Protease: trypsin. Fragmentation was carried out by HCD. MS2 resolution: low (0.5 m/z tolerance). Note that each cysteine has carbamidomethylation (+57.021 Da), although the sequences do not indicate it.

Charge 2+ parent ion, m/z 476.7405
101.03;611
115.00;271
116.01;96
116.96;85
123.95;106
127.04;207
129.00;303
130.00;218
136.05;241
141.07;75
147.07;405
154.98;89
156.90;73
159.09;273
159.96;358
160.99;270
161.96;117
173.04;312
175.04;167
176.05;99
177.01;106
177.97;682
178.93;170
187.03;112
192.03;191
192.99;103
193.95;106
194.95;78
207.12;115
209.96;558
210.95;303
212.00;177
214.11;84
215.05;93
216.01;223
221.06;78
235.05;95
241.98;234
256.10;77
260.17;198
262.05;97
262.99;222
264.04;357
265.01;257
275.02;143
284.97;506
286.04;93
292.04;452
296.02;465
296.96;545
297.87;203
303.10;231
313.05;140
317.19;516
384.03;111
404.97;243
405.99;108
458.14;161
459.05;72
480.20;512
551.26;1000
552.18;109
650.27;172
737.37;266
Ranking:
- [Carbamyl]-GDSVAYGLK - 0.80
Observed mass: 951.466 Da
Fragment ions:
101.03;611 [b1]
115.00;271 [unknown]
116.01;96 [unknown]
116.96;85 [unknown]
123.95;106 [unknown]
127.04;207 [unknown]
129.00;303 [y1-H2O]
130.00;218 [unknown]
136.05;241 [imm Y]
141.07;75 [unknown]
147.07;405 [y1]
154.98;89 [unknown]
156.90;73 [unknown]
159.09;273 [unknown]
159.96;358 [unknown]
160.99;270 [unknown]
161.96;117 [unknown]
173.04;312 [unknown]
175.04;167 [unknown]
176.05;99 [unknown]
177.01;106 [unknown]
177.97;682 [unknown]
178.93;170 [unknown]
187.03;112 [unknown]
192.03;191 [unknown]
192.99;103 [unknown]
193.95;106 [unknown]
194.95;78 [unknown]
207.12;115 [unknown]
209.96;558 [unknown]
210.95;303 [unknown]
212.00;177 [unknown]
214.11;84 [unknown]
215.05;93 [unknown]
216.01;223 [b2]
221.06;78 [unknown]
235.05;95 [unknown]
241.98;234 [unknown]
256.10;77 [unknown]
260.17;198 [y2]
262.05;97 [unknown]
262.99;222 [unknown]
264.04;357 [unknown]
265.01;257 [unknown]
275.02;143 [a3]
284.97;506 [b3-H2O]
286.04;93 [unknown]
292.04;452 [unknown]
296.02;465 [unknown]
296.96;545 [unknown]
297.87;203 [unknown]
303.10;231 [b3]
313.05;140 [unknown]
317.19;516 [y3]
384.03;111 [b4-H2O]
404.97;243 [unknown]
405.99;108 [unknown]
458.14;161 [unknown]
459.05;72 [unknown]
480.20;512 [y4]
551.26;1000 [y5]
552.18;109 [y5 M+1]
650.27;172 [y6]
737.37;266 [y7]